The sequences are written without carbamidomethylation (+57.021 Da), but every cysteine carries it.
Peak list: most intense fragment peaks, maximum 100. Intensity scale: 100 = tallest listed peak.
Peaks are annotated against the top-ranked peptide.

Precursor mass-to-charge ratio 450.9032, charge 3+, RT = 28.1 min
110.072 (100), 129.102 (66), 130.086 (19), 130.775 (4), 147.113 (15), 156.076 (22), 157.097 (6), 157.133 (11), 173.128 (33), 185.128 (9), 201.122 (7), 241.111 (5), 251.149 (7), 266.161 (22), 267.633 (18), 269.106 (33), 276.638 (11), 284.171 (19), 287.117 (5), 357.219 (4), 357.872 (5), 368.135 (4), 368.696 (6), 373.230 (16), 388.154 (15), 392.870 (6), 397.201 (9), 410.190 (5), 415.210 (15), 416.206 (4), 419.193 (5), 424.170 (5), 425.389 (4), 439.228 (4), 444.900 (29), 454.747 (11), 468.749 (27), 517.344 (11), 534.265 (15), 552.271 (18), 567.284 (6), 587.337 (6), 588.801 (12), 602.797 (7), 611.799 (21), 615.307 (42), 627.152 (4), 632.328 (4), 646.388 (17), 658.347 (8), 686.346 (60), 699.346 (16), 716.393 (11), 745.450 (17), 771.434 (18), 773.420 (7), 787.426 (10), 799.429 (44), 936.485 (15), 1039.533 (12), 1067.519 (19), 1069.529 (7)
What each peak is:
147.113  y1 +K
284.171  y2 +H
415.210  y3 +M
552.271  y4 +H
276.638  y4^2
368.696  y6^2 +AL
632.328  y10^2
201.122  b2 +SL
357.219  b3 +R
615.307  b5 +EE
686.346  b6 +A
799.429  b7 +L
936.485  b8 +H
468.749  b8^2
1067.519  b9 +M
534.265  b9^2
602.797  b10^2 +H
129.102  y1-H2O
130.086  y1-NH3
266.161  y2-H2O
397.201  y3-H2O
567.284  y9-NH3^2
173.128  a2
658.347  a6
771.434  a7
1039.533  a9
444.900  parent-H2O^3
157.133  int(AL-CO)
185.128  int(AL)
241.111  int(HM-CO)
251.149  int(LH)
269.106  int(HM)
110.072  immonium H
Best candidate: SLREEALHMHK
Confidence in the match: 99%
Other possibilities: none in contention
Modifications: none
Elemental formula: C57H95N19O17S
Theoretical neutral mass: 1349.6874 Da
Precursor mass error: +0.3 ppm
Matched intensity: 72%
Neutral mass: 1349.688 Da
Order not shown by the fragments: none

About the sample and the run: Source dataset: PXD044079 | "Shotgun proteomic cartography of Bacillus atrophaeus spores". Organism: Bacillus atrophaeus ATCC 9372. Sample details: strain: ATCC 9372; material: spores; extract: SDS-PAGE single band, trypsin digest. The digesting enzyme was trypsin. Tandem mass spectra were obtained on Q Exactive HF.